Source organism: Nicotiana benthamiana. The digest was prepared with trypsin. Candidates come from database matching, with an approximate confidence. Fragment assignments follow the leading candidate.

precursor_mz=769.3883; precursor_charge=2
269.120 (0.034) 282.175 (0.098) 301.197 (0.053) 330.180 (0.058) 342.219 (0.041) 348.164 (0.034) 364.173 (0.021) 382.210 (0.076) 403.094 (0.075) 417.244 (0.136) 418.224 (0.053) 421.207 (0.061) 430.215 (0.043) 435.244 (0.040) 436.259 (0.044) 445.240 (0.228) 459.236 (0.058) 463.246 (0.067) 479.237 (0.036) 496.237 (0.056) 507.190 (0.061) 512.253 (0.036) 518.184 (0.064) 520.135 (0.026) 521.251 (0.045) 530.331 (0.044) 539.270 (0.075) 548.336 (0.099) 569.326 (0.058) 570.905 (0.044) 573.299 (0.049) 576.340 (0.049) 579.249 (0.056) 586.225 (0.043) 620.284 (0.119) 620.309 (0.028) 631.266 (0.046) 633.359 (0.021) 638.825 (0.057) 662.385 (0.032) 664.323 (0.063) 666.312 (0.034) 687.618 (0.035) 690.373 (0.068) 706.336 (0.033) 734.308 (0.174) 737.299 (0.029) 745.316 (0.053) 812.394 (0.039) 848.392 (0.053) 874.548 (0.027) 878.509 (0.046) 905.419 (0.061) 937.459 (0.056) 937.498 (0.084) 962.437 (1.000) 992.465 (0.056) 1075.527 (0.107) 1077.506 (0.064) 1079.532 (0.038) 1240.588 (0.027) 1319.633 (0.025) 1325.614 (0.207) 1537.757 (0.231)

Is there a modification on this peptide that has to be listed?
Yes, the following: carbamidomethylation on C11.

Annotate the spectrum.
507.190: y4, 620.284: y5, 848.392: y7, 905.419: y8, 962.437: y9, 1075.527: y10, 1325.614: y12, 463.246: b4, 576.340: b5, 633.359: b6, 690.373: b7, 445.240: b4-H2O, 662.385: a7, 1537.757: p, 421.207: int(SYIG)

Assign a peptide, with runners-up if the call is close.
IVSYIGGIDLC[+57.0215]DGR (0.99)

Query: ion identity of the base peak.
The ion observed at m/z 962.437 is y9. It represents the last 9 residues (GGIDLCDGR), charge 1+.

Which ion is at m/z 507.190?
m/z 507.190 is due to y4, that is, the last 4 residues (CDGR), charge 1+.

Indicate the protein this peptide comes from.
Phospholipase D (LOC104213071, A0A1U7V739, Nicotiana sylvestris), residues 350 to 363; it is shared, with other genes numbering 2.